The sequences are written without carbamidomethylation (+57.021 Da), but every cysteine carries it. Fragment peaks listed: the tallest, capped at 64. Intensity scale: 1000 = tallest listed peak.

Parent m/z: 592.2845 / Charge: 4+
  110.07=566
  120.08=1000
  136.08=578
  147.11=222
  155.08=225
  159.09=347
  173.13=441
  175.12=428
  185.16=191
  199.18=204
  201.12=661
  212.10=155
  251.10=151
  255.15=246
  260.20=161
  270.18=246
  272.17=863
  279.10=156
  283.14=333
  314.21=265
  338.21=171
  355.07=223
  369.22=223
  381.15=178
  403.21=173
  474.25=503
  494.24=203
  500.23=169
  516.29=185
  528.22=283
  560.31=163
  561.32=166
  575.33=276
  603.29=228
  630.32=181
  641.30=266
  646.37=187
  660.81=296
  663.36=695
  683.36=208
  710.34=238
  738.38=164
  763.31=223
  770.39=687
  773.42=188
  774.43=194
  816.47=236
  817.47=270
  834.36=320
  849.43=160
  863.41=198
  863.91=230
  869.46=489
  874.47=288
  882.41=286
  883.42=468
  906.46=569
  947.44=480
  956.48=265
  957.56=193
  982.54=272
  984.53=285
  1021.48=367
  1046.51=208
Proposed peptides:
  FGGEHIPNSPFHVLACEAMPR	0.99
PTMs: only the fixed ones
Protein: Filamin C (FLNC, A0A3Q1LV98)
Position in protein: 1721-1741
Organism: Bos taurus
Order not fixed by the main ion series: F1-H5, P7-H12
Assigned peaks: 175.12 y1 +R | 272.17 y2 +P | 403.21 y3 +M | 474.25 y4 +A | 603.29 y5 +E | 763.31 y6 +C | 834.36 y7 +A | 947.44 y8 +L | 1046.51 y9 +V | 863.41 y15²⁺ | 528.22 b5 | 641.30 b6 +I | 660.81 b12²⁺ | 710.34 b13²⁺ +V | 882.41 b16²⁺ +LAC | 255.15 y2-NH3 | 500.23 a5 | 381.15 int GGEH | 110.07 imm. H | 120.08 imm. F | 863.91 y15²⁺ M+1
Probably co-isolated: YDGWFNNLR [z=2] - 279.10 b2 | 516.29 y4 | 663.36 y5 | 849.43 y6 | 906.46 y7 | 1021.48 y8

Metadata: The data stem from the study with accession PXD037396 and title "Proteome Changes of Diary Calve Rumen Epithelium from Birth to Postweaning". Source organism: Bos taurus. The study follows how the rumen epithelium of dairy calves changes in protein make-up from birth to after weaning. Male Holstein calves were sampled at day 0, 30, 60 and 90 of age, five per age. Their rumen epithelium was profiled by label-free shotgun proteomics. Conditions of this sample: strain: Holstein; material: rumen epithelium. Peptides were produced with trypsin as the protease. The spectra come from Q Exactive HF, and fragmentation was by HCD.